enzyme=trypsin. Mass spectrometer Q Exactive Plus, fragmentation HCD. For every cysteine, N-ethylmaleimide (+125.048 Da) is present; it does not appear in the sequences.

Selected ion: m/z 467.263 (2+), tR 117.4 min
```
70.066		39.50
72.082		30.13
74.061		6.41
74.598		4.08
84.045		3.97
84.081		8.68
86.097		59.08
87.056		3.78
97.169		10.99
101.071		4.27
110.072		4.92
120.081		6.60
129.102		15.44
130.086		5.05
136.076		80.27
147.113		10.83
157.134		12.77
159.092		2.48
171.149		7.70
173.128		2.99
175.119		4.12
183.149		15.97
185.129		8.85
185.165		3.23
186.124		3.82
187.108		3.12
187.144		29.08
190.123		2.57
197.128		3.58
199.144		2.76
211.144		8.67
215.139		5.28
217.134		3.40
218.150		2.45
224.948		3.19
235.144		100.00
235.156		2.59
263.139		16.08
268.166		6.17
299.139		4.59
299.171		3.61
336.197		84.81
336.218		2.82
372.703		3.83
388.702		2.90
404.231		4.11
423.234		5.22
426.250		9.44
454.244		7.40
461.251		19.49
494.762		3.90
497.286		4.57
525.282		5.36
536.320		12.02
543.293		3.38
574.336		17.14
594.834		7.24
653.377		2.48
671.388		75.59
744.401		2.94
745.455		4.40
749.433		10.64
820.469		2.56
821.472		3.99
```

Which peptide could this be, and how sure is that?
{"YVPLGWAK": "firm"}

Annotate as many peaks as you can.
235.144 [a2] | 336.197 [y6++] | 136.076 [imm. Y] | 671.388 [y6] | 86.097 [imm. L/I] | 70.066 [imm. P] | 72.082 [imm. V] | 461.251 [y4] | 574.336 [y5] | 263.139 [b2] | 183.149 [PL-CO internal] | 129.102 [y1-H2O] | 147.113 [y1] | 84.081 [imm. K-NH3] | 211.144 [PL internal] | 454.244 [PLGW internal] | 268.166 [PLG internal] | 525.282 [PLGWA internal] | 130.086 [y1-NH3] | 404.231 [y3] | 197.128 [VP internal] | 159.092 [imm. W] | 218.150 [y2]

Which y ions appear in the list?
y1, y2, y3, y4, y5 and y6.

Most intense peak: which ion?
m/z 235.144 is due to a2, that is, the first 2 residues (YV), charge 1+, minus CO.

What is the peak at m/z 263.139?
What appears at m/z 263.139 is b2, namely the first 2 residues (YV), charge 1+.

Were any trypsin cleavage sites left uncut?
Count: 0.